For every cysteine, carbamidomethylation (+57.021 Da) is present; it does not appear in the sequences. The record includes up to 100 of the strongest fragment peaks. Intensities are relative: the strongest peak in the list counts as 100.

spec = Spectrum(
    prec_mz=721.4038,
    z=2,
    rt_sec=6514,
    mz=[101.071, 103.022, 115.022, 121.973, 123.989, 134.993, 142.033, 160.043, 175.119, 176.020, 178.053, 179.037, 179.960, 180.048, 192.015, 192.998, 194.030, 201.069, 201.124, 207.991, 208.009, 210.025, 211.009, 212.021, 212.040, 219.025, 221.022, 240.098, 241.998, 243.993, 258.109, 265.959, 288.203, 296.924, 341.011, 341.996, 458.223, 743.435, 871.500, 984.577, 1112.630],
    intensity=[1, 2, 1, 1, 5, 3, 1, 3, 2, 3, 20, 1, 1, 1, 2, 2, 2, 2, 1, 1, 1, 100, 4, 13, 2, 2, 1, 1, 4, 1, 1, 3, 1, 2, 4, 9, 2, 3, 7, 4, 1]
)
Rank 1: LSEQIQNDLLLR
ID confidence: very likely
Other possibilities: -
Chemical formula: C62H108N18O21 | Calculated monoisotopic mass: 1440.7936 Da | Matched intensity: 10% | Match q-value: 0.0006
Assignments: 101.071 (imm(Q)) | 175.119 (y1) | 201.124 (b2) | 288.203 (y2) | 458.223 (b4) | 743.435 (y6) | 871.500 (y7) | 984.577 (y8) | 1112.630 (y9)

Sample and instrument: The sample was taken from Escherichia coli. Peptide-based targeted covalent inhibitors carrying mild electrophiles were designed to bind His175 of the Escherichia coli sliding clamp. Pull-down proteomics was used to test whether the chloroacetamide-based inhibitor engages the sliding clamp selectively in bacterial lysate. Proteins were proteolysed with trypsin. Spectrometer: Q Exactive.